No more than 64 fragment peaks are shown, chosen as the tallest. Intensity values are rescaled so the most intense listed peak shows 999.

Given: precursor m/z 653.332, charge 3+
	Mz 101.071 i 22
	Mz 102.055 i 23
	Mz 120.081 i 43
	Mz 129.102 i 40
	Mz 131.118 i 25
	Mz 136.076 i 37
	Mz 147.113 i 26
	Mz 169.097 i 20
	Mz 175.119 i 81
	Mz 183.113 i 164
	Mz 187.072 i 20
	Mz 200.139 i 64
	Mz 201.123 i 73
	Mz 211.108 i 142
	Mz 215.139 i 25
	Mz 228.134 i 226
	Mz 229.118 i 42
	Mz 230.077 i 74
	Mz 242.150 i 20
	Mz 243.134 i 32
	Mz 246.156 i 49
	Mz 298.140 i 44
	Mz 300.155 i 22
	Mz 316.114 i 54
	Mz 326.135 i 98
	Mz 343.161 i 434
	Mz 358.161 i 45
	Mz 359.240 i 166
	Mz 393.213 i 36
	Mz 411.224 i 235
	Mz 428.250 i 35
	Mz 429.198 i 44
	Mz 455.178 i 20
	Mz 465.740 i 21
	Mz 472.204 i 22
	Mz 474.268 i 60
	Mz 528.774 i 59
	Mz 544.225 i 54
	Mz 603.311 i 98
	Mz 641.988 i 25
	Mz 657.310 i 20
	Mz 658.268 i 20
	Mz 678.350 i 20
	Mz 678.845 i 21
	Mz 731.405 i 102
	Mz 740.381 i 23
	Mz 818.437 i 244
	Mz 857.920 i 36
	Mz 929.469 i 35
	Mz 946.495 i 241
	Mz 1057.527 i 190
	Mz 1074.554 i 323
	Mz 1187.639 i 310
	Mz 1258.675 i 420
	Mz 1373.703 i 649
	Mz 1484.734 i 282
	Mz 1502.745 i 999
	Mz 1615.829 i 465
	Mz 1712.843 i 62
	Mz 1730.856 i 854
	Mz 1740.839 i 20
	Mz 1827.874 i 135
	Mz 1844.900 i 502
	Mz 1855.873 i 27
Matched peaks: 175.119 is y1 | 1258.675 is y10 | 1373.703 is y11 | 1730.856 is y15 | 1844.900 is y16 | 228.134 is b2 | 528.774 is b10^2+ | 678.350 is y11-18^2+ | 678.845 is y11-17^2+ | 1712.843 is y15-18 | 1827.874 is y16-17 | 211.108 is b2-17 | 298.140 is b3-17 | 200.139 is a2 | 343.161 is internal NDL | 120.081 is Imm-F
Possible peptides:
1) LNSVGNDLSRKM[+15.9949]AFFSR (confidence 75%)

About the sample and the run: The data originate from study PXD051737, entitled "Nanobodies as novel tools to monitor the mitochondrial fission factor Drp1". Sample species: Homo sapiens. Recorded for this sample: strain: HEK293; material: cell lysate pull-down (bound fraction); extract: nanotrap immunoprecipitation. The proteins were cleaved with trypsin. Acquisition instrument: Q Exactive HF. The peak lists were processed by MaxQuant, which moves fragments of known charge to their 1+ m/z.